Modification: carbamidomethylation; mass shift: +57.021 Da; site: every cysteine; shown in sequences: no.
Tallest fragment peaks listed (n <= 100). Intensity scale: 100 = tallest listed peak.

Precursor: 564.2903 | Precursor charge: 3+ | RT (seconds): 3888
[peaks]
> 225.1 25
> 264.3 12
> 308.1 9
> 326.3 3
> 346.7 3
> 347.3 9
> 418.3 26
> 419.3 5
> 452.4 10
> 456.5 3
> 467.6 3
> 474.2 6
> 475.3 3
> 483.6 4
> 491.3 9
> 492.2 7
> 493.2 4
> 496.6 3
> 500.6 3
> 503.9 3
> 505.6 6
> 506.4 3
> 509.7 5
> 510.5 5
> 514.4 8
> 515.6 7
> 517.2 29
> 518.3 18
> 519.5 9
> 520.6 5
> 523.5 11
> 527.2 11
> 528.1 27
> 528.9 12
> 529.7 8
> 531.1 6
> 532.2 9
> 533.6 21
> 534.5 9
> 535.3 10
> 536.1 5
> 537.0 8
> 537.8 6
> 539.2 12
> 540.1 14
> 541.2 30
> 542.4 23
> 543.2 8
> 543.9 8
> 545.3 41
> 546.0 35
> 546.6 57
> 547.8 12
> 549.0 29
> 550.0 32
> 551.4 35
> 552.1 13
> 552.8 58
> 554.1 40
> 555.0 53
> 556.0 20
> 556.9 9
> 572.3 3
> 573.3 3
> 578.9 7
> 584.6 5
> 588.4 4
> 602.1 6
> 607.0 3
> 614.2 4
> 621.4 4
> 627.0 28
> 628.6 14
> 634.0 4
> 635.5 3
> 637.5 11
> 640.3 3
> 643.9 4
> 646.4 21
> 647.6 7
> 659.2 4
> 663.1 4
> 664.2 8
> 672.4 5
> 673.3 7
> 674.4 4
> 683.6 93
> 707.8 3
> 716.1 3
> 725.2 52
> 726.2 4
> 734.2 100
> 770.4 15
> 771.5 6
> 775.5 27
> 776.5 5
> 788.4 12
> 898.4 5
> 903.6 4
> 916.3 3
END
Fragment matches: {"y3 +ATR": 347.3, "y4 +A": 418.3, "y5 +V": 517.2, "y6 +E": 646.4, "y7 +E": 775.5, "y8 +K": 903.6, "y8++": 452.4, "y9++ +W": 545.3, "y10++ +Y": 627.0, "y11++ +I": 683.6, "y12++ +T": 734.2, "b2 +SH": 225.1, "b6": 788.4, "b8++ +KE": 523.5, "b10++ +EV": 637.5, "b6-H2O": 770.4, "b8-H2O++": 514.4, "y4 M+1": 419.3, "y6 M+1": 647.6, "b6-H2O M+1": 771.5, "y7 M+1": 776.5}
Best hit: SHTIYWKEEVAATR
P(correct): 0.99
Calculated monoisotopic mass: 1689.8475 Da; Mass error: +0.9 ppm; Matched intensity: 35%; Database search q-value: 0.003; Species: Saccharomyces cerevisiae; Precursor neutral mass: 1689.849 Da

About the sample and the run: The sample was obtained from Saccharomyces cerevisiae. Proteolytic enzyme: trypsin. These spectra were measured on LTQ Orbitrap. The fragment scans are low resolution (about ±0.5 m/z).